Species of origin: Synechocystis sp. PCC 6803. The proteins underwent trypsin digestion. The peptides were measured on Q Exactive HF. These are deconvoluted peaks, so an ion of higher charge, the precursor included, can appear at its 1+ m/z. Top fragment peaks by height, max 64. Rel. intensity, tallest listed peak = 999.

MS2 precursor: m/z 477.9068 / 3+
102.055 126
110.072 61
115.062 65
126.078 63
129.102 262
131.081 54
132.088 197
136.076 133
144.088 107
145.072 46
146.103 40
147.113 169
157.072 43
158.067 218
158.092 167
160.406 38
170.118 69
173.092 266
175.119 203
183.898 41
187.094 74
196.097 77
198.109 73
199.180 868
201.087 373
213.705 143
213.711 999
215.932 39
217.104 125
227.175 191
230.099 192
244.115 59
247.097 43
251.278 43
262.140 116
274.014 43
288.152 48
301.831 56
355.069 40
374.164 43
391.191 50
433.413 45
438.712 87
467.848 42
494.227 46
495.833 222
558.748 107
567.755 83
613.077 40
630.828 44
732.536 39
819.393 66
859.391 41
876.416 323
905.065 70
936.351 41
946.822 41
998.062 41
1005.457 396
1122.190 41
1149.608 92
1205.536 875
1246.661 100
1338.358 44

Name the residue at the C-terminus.
Arginine [R].

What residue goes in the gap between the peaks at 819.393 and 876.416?
Between the peaks lies a gap of 57.023, matching glycine (G), for which the residue mass is 57.021.

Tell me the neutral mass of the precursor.
A neutral mass of 1430.699 Da follows from (m/z − 1.00728) × 3.

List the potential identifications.
IIAEEGGENKSER - confident, 99%

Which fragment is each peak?
102.055 imm(E), 158.092 y_1-NH3, 173.092 int(AE-CO), 175.119 y_1, 187.094 y_3-H2O^2, 199.180 a_2, 201.087 int(AE), 227.175 b_2, 374.164 y_3-NH3, 391.191 y_3, 438.712 y_8^2, 494.227 y_9-H2O^2, 558.748 y_10-H2O^2, 567.755 y_10^2, 819.393 y_7, 859.391 y_8-NH3, 876.416 y_8, 1005.457 y_9, 1205.536 y_11